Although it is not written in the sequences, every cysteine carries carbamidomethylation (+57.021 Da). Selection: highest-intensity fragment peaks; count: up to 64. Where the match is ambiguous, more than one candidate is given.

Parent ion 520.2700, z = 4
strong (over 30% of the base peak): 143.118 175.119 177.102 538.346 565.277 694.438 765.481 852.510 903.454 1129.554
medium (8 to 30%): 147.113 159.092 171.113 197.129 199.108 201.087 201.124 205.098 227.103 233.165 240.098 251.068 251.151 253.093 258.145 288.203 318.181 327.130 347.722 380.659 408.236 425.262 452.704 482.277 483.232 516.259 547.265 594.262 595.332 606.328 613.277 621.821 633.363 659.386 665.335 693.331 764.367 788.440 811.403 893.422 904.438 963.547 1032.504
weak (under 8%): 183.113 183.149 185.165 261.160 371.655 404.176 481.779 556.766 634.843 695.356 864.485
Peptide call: GFGVDHGQVAEQSAGVLHLR picked at isotope +1 [fairly confident, 90%]
Modified residues: none
Molecular formula: C90H141N29O28
Calculated monoisotopic mass: 2076.0501 Da
Explained intensity: 35%
Taxon: Homo sapiens
Order not shown by the fragments: G1-F2, G3-H6, G7-Q12, G15-V16
Peak labels:
y1 175.12
y2 288.20
y3 425.26
y4 538.35
y6 694.44
y6^2 347.72
y7 765.48
y8 852.51
b2 205.10
b6 613.28
y3-NH3 408.24
y9-NH3 963.55
y9-H2O^2 481.78
y9-NH3^2 482.28
a2 177.10

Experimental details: Taxon: Homo sapiens. Sample conditions: material: colon mucosa biopsy (sigmoid); clinical group: ulcerative colitis (non-inflamed tissue); method: nanoLC C18, Q Exactive Plus, positive DDA, label-free. Enzyme used for proteolysis: trypsin. The experiment used HCD for fragmentation.